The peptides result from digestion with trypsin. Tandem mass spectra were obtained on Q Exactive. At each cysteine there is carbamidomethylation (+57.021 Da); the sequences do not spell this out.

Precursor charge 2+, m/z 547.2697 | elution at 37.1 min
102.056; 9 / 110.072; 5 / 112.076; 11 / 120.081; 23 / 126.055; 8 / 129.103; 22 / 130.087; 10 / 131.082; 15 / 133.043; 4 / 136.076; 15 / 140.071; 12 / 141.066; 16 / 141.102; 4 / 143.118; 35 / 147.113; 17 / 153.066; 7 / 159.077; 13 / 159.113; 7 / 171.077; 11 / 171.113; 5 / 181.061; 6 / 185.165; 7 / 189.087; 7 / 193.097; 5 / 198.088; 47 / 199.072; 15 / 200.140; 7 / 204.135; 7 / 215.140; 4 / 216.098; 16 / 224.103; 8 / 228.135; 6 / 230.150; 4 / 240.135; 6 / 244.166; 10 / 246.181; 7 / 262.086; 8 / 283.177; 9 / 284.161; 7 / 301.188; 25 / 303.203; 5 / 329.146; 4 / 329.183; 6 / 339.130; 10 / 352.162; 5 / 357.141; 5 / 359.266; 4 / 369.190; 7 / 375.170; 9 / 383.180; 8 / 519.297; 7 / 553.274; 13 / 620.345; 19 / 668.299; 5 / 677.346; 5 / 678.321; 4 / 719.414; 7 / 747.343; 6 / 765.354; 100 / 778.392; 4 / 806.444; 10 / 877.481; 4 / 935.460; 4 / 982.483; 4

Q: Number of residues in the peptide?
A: 11 amino acid residues.

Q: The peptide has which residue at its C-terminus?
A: Serine, S.

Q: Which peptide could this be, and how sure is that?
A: ASGIPDRFSGS - 99%

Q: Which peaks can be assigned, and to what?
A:
- y7+, 765.354
- b3-H2O+, 198.088
- a4+, 301.188
- immonium F, 120.081
- b2-H2O+, 141.066
- b3+, 216.098
- a2+, 131.082
- y5+, 553.274
- b2+, 159.077
- y7++, 383.180
- internal-PDR, 369.190
- b4+, 329.183
- y7-H2O+, 747.343
- y6+, 668.299
- y9+, 935.460

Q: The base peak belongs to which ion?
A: The ion at m/z 765.354 is y7+, corresponding to the last 7 residues (PDRFSGS), charge 1+.

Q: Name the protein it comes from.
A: Ig-like domain-containing protein (F6Z4A7), residues 137 to 147; it is shared, with other genes numbering 4.

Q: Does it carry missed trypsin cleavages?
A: Number missed: 1, directly after R7.

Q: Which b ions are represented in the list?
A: b2, b3 and b4.